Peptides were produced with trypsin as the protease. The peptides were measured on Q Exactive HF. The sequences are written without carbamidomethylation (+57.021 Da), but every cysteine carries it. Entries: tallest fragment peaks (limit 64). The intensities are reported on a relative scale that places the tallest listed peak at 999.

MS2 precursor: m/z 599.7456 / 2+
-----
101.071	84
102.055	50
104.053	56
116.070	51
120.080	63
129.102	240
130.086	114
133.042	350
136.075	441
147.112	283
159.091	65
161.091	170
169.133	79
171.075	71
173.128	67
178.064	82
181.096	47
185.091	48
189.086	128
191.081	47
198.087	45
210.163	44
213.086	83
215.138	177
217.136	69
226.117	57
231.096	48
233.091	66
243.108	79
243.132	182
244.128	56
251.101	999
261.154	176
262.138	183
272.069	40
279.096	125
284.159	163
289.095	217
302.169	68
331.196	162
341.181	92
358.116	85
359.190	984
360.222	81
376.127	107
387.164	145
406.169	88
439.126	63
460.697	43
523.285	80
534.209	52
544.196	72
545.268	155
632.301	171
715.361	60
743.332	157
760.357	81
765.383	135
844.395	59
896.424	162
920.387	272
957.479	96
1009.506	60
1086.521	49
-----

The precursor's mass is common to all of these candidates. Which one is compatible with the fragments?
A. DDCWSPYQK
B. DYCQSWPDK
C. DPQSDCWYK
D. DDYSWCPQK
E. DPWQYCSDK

The answer is B. Matched b and y ions per candidate: 1 for A, 10 for B, 2 for C, 1 for D and 3 for E.

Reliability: 0.99
Identified fragments: 147.11 (y1), 262.14 (y2), 359.19 (y3), 545.27 (y4), 632.30 (y5), 760.36 (y6), 920.39 (y7), 460.70 (y7^2+), 279.10 (b2), 439.13 (b3), 129.10 (y1-18), 130.09 (y1-17), 244.13 (y2-18), 341.18 (y3-18), 743.33 (y6-17), 251.10 (a2), 185.09 (int PD-28), 213.09 (int PD), 289.10 (int CQ), 358.12 (int CQS-18), 376.13 (int CQS), 101.07 (imm(Q)), 133.04 (imm(C(cam))), 136.08 (imm(Y)), 159.09 (imm(W))